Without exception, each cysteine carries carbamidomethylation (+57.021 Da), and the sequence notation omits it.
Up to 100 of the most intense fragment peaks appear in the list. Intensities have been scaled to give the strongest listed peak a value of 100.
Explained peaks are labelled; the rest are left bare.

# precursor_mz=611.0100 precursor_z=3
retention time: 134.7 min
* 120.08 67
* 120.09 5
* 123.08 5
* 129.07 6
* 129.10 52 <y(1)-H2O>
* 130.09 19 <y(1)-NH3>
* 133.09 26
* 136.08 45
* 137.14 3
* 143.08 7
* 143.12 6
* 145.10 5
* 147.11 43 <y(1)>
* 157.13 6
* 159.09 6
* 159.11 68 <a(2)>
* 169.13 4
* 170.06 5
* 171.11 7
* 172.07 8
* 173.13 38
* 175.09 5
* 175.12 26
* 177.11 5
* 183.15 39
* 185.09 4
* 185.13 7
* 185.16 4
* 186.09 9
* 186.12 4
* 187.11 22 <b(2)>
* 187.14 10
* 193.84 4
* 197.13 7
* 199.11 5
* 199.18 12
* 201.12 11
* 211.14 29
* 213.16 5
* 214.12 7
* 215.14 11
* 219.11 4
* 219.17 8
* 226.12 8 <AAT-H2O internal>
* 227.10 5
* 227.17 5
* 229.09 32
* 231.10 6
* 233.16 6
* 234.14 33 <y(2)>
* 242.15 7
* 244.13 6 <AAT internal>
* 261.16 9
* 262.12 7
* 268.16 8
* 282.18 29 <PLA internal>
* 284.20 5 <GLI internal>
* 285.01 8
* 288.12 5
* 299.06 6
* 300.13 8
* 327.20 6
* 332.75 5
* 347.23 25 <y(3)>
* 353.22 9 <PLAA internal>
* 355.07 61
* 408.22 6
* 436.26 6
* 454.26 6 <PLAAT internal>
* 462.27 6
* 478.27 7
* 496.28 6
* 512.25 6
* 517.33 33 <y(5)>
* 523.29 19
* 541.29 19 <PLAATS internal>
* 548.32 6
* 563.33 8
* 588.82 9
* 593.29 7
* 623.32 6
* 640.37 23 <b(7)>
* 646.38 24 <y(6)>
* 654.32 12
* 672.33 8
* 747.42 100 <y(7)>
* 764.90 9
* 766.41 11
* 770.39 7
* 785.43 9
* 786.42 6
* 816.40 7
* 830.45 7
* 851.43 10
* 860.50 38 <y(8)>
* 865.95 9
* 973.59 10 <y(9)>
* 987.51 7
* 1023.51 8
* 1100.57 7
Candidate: SVPLAATSMLITQ(+0.98)GLISK
Estimated confidence: confident, 99%
Modified residues: deamidation on Q13; Molecular formula: C81H143N19O26S; Error: -4.9 ppm; Intensity explained: 40%; Bonds covered: 10 of 17; Protein match: OCIA domain-containing protein 1 (OCIAD1, Q9NX40); Protein's organism: Homo sapiens; Precursor neutral mass: 1830.008 Da

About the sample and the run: Organism(s): Homo sapiens. Experimental condition: run type: fraction series; strain: HEK293; material: cells; dose: 1 mg peptide; fraction: 06. Enzyme used for proteolysis: trypsin. The spectra were recorded with HCD fragmentation.